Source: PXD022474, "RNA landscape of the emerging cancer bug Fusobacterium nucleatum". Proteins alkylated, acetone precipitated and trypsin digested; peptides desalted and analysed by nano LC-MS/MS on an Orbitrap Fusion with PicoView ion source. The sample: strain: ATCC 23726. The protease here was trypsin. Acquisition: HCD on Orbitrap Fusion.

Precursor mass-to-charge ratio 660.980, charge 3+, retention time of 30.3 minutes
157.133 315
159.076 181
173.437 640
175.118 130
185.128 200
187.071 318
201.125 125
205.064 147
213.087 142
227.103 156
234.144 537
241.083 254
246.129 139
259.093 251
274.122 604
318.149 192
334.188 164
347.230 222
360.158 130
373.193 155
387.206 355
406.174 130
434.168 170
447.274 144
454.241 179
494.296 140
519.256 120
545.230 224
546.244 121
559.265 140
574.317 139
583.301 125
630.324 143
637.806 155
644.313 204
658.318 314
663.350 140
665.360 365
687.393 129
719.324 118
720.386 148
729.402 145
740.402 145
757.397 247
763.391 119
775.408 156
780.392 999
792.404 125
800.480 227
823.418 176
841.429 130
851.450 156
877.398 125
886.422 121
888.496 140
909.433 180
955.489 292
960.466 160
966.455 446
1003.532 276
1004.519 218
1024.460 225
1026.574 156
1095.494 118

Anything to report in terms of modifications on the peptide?
Yes, the peptide carries carbamidomethylation on C2 and deamidation on N12.

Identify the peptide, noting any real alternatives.
* IC[Carbamidomethyl]IVDGVEEGEN[Deamidated]GNFLSK [99%]

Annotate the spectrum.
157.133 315 ?
159.076 181 ?
173.437 640 ?
175.118 130 ?
185.128 200 ?
187.071 318 ?
201.125 125 ?
205.064 147 ?
213.087 142 ?
227.103 156 ?
234.144 537 y2+
241.083 254 ?
246.129 139 a2+
259.093 251 ?
274.122 604 b2+
318.149 192 ?
334.188 164 ?
347.230 222 y3+
360.158 130 ?
373.193 155 int(C[Carbamidomethyl]IV)
387.206 355 b3+
406.174 130 ?
434.168 170 int(N[Deamidated]GNF)
447.274 144 ?
454.241 179 ?
494.296 140 y4+
519.256 120 ?
545.230 224 ?
546.244 121 ?
559.265 140 ?
574.317 139 ?
583.301 125 b5-H2O+
630.324 143 a6+
637.806 155 ?
644.313 204 ?
658.318 314 b6+
663.350 140 ?
665.360 365 y6+
687.393 129 ?
719.324 118 ?
720.386 148 ?
729.402 145 ?
740.402 145 ?
757.397 247 b7+
763.391 119 ?
775.408 156 ?
780.392 999 y7+
792.404 125 ?
800.480 227 ?
823.418 176 ?
841.429 130 ?
851.450 156 ?
877.398 125 ?
886.422 121 b8+
888.496 140 ?
909.433 180 y8+
955.489 292 ?
960.466 160 ?
966.455 446 y9+
1003.532 276 ?
1004.519 218 ?
1024.460 225 ?
1026.574 156 ?
1095.494 118 y10+

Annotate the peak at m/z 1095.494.
The signal at m/z 1095.494 corresponds to y10+, namely the last 10 residues (EGENGNFLSK), charge 1+.

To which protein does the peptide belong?
Metallo-beta-lactamase domain protein (fprA, D5RFV7), residues 46 to 63.

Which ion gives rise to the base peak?
The identity of the m/z 780.392 peak is y7+: the last 7 residues (NGNFLSK), charge 1+.

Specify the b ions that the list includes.
b2, b3, b6, b7 and b8.